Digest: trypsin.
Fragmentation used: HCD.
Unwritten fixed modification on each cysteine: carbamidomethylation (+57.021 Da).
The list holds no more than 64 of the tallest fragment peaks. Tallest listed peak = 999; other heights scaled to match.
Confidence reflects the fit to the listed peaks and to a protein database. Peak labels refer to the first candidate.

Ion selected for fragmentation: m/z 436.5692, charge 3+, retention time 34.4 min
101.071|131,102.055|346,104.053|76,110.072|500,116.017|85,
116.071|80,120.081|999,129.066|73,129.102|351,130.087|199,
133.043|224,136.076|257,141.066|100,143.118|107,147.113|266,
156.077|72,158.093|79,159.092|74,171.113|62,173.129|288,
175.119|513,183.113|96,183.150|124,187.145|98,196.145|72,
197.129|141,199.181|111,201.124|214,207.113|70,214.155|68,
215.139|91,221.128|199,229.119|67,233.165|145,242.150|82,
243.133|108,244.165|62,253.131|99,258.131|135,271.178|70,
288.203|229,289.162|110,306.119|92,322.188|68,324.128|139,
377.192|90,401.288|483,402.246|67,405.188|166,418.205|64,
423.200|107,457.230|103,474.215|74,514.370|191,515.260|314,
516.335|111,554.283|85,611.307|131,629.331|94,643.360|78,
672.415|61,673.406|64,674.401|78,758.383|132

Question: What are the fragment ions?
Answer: 175.119 y1+; 288.203 y2+; 401.288 y3+; 514.370 y4+; 674.401 y5+; 324.128 b3+; 423.200 b4+; 158.093 y1-NH3+; 271.178 y2-NH3+; 306.119 b3-H2O+; 405.188 b4-H2O+; 102.055 a1+; 110.072 imm. H; 133.043 imm. C(cam)

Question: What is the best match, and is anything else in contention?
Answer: EGHVPNCLLLR
Confidence: secure, 99%

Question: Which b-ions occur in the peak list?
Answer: b3 and b4.